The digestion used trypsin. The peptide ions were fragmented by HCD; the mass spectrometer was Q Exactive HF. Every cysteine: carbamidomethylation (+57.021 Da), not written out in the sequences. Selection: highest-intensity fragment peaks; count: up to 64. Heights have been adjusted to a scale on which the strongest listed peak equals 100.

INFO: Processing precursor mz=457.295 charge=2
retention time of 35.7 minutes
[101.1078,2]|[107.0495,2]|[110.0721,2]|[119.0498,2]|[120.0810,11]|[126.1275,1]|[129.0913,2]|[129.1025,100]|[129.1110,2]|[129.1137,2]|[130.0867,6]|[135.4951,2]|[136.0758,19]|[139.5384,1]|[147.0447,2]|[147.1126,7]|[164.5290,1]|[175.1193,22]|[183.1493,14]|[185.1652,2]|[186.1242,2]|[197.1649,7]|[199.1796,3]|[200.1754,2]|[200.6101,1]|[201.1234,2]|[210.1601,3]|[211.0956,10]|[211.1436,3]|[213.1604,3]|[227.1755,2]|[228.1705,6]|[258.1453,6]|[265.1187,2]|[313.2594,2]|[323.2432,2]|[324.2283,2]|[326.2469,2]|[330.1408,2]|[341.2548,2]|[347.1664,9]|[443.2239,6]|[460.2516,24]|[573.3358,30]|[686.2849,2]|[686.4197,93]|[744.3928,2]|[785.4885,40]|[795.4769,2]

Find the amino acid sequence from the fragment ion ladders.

The precursor m/z of 457.295 at charge 2+ translates to a neutral mass of 912.575 Da.

Beginning at water plus a proton (19.018), read the y ions from the C-terminus:
y1 175.1193: +156.1015 = R
y3 347.1664: +172.0471 = tentatively D + G, order unknown
y4 460.2516: +113.0852 = L/I
y5 573.3358: +113.0842 = L/I
y6 686.4197: +113.0839 = L/I
y7 785.4885: +99.0688 = V
What remains between the final y ion and the whole peptide (MH+)? 128.09 = K

b ions in order from the N-terminus, measured from a proton (1.007):
b2 228.1705: +227.1632 = tentatively K + V, order unknown
b3 341.2548: +113.0843 = L/I

The steps fix KVLLL[gap 172.0471]R, where a mass stands for residues that they leave open. Mass does not tell L from I, so L stands for either.

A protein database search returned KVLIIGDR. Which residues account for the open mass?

GD weighs 172.048, for the gap of 172.0471.
Total: 912.576 Da calculated, 912.575 Da from the precursor.

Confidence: 99%
Fragment matches:
y1	175.1193
y3	347.1664
y4	460.2516
y5	573.3358
y6	686.4197
y7	785.4885
b2	228.1705
b3	341.2548
y3-NH3	330.1408
y4-NH3	443.2239
b2-H2O	210.1601
b2-NH3	211.1436
b3-H2O	323.2432
b3-NH3	324.2283
a1	101.1078
a2	200.1754
a3	313.2594
int VL-CO	185.1652
int LI-CO	199.1796
int VL	213.1604
int LI	227.1755
imm. R	129.1137